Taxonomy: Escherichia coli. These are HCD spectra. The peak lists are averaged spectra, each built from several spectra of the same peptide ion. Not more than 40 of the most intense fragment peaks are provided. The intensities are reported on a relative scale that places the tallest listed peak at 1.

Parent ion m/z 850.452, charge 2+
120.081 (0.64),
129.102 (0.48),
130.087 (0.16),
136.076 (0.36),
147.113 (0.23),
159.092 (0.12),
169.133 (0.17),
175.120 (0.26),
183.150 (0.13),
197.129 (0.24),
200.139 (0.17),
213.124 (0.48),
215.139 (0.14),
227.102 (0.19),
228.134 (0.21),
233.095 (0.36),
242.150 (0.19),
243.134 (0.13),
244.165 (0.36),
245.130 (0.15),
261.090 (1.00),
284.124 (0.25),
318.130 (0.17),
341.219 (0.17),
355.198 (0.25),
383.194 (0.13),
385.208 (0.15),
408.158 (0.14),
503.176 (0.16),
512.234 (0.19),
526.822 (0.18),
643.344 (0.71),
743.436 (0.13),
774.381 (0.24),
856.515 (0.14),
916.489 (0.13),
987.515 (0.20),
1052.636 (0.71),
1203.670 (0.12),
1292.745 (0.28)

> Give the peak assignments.
y1 +K 147.113, y2 +P 244.165, y7 743.436, y8 +I 856.515, y10 +PV 1052.636, y10^2 526.822, y12 +PE(me) 1292.745, b2 +ME 261.090, b3 +F 408.158, y1-18 129.102, y1-17 130.087, y3-18 355.198, a2 233.095, internal PV-28 169.133, internal PV 197.129, internal EP 227.102, internal FP 245.130, F immonium 120.081

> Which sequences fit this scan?
MEFPE(me)PVISIAVEPK - 0.99

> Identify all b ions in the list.
b2 and b3.

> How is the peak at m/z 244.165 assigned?
m/z 244.165 is y2: the last 2 residues (PK), charge 1+.

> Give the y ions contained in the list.
y1, y2, y7, y8, y10 and y12.